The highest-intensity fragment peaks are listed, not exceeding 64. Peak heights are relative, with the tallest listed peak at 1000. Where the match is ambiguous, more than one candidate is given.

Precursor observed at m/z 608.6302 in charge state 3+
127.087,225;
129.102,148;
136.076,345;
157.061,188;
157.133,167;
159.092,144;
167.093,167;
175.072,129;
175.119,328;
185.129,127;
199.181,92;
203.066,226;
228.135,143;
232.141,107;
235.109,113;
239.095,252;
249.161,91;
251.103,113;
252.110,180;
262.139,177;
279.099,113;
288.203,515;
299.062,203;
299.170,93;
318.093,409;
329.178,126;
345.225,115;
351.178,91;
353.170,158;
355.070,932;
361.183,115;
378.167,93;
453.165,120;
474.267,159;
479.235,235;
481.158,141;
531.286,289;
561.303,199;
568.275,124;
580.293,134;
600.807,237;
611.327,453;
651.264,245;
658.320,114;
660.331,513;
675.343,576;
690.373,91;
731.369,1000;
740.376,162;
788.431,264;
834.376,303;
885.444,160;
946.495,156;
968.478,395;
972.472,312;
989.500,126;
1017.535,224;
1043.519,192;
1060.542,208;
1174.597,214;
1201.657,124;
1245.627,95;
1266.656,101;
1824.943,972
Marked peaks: 175.119 = y(1); 288.203 = y(2); 531.286 = y(4); 660.331 = y(5); 731.369 = y(6); 989.500 = y(8); 1060.542 = y(9); 203.066 = b(2); 318.093 = b(3); 481.158 = b(4); 651.264 = b(6); 885.444 = y(7)-NH3; 972.472 = y(8)-NH3; 1043.519 = y(9)-NH3; 175.072 = a(2); 453.165 = a(4); 378.167 = internal DYV; 136.076 = imm. Y
Assignment: SDDYVAIASK[+43.0058]AEQDLR (90%)
Modified residues: carbamylation on K10
Chemical formula: C76H122N22O30
Share of listed intensity explained: 36%
Bonds covered: 11 of 15
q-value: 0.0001
From protein: Phosphoserine aminotransferase (serC, Q9HZ66)
Location: 44-59

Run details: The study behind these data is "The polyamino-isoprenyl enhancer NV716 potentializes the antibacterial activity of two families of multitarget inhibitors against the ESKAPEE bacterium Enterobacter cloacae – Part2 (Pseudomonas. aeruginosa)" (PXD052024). Sample organism: Pseudomonas aeruginosa BWHPSA046. Target proteins of the cyclophostin/cyclipostin analog inhibitor probe CyC32yne were captured from a total lysate of Pseudomonas aeruginosa PAO1 by click-chemistry activity-based protein profiling. Probe-treated lysate was compared with a DMSO control lysate by label-free proteomics. Recorded for this sample: strain: PAO1; material: total cell lysate; extract: streptavidin enrichment of desthiobiotin-clicked proteins. Proteolysis was carried out with trypsin. The data come from Q Exactive Plus. Where isotope peaks gave a fragment's charge, it was converted to its singly charged m/z.